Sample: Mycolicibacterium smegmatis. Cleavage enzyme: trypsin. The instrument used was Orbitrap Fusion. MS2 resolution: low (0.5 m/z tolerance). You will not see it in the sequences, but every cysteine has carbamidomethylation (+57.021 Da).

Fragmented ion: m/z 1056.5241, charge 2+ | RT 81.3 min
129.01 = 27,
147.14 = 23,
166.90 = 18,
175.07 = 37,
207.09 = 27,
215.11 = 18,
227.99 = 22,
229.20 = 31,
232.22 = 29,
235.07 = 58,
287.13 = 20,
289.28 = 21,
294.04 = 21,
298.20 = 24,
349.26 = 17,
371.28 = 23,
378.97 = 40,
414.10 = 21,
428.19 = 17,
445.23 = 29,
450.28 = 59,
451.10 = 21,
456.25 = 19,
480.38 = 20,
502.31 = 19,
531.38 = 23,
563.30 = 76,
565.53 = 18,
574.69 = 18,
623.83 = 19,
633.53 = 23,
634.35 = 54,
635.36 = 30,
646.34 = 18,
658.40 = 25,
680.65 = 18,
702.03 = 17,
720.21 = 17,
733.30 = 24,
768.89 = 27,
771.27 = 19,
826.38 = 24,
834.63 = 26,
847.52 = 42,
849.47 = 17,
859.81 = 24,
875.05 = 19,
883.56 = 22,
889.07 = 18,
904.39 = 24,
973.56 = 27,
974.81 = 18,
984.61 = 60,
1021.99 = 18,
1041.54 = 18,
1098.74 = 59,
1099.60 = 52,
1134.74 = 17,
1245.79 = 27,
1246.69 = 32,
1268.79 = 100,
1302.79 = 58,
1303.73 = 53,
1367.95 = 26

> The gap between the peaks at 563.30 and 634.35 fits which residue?
The gap amounts to 71.05; the matching residue is alanine (A) at residue mass 71.04.

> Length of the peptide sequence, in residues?
It contains 20 residues.

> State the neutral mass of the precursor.
(m/z − 1.00728) × 2 = 2111.034 Da.

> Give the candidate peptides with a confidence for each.
YAINNSFGFGGHNVALAFGR, probability 99%

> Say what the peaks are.
- y5, 563.30
- y9, 984.61
- y4, 450.28
- y11, 1098.74
- y13, 1302.79
- b2, 235.07
- y6, 634.35
- y13 isotope, 1303.73
- y8, 847.52
- y3, 378.97
- y1, 175.07
- y2, 232.22
- b4-NH3, 445.23
- y15^2, 768.89
- y12, 1245.79
- a2, 207.09
- y7, 733.30
- b12^2, 633.53
- y4 isotope, 451.10
- y2-NH3, 215.11
- b6-NH3, 646.34
- y10, 1041.54
- b8-H2O, 849.47

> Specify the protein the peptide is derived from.
3-oxoacyl-(Acyl-carrier-protein) synthase 1 KasA (kasA, I7FPP0), residues 396 to 415.

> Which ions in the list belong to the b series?
b2 and b12.